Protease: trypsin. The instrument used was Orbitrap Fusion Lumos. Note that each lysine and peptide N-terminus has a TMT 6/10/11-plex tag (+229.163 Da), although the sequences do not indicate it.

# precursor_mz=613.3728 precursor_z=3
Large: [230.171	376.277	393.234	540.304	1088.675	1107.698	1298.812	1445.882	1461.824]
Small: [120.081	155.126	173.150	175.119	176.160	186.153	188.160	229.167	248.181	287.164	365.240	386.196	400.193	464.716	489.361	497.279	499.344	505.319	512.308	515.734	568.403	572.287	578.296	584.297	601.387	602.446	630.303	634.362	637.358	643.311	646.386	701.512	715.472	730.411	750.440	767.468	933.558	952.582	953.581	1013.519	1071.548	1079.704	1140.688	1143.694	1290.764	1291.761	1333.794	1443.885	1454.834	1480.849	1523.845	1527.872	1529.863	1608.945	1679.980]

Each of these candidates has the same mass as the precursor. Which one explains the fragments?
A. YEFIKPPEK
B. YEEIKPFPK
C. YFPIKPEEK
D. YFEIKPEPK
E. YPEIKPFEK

C
Matched b and y ions per candidate: 5 for A, 3 for B, 13 for C, 5 for D and 5 for E.

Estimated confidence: confident, 99%
Marked peaks: 230.171: whole tag, 1298.812: y7, 393.234: b1, 1107.698: b5, 1445.882: y8, 540.304: b2, 376.277: y1, 1088.675: y5, 365.240: a1, 512.308: a2, 505.319: y2, 568.403: int. PIK, 1079.704: a5, 750.440: b4, 1333.794: b7, 715.472: int. FPIK, 634.362: y3, 601.387: y6^2, 637.358: b3, 120.081: F immonium